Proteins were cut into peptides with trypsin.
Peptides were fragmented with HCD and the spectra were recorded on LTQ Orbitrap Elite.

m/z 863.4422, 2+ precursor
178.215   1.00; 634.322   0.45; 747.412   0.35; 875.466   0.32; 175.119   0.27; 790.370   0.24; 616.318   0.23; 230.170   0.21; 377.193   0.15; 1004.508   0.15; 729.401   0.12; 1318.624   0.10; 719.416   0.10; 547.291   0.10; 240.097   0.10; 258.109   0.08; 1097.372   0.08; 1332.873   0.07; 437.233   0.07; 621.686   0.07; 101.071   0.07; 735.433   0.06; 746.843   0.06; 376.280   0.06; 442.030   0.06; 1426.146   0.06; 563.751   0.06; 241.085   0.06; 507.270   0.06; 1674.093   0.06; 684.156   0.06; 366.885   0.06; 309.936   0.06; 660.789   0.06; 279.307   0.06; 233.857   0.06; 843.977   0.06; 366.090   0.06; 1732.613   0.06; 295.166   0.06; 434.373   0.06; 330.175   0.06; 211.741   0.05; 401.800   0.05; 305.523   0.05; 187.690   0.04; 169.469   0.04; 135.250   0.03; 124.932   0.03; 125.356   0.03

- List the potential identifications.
  [TMT6plex]-ETSSLQEQADILY
Posterior probability: 99%

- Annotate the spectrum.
  295.166 y2; 547.291 b3; 634.322 b4; 747.412 b5; 875.466 b6; 1004.508 b7; 1318.624 b10; 616.318 b4-H2O; 729.401 b5-H2O; 719.416 a5; 101.071 Q immonium; 230.170 cleaved tag

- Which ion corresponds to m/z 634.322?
  The peak at m/z 634.322 belongs to b4, i.e. the first 4 residues (ETSS), charge 1+.

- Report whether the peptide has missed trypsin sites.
  Missed sites: 0.

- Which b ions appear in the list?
  b3, b4, b5, b6, b7 and b10.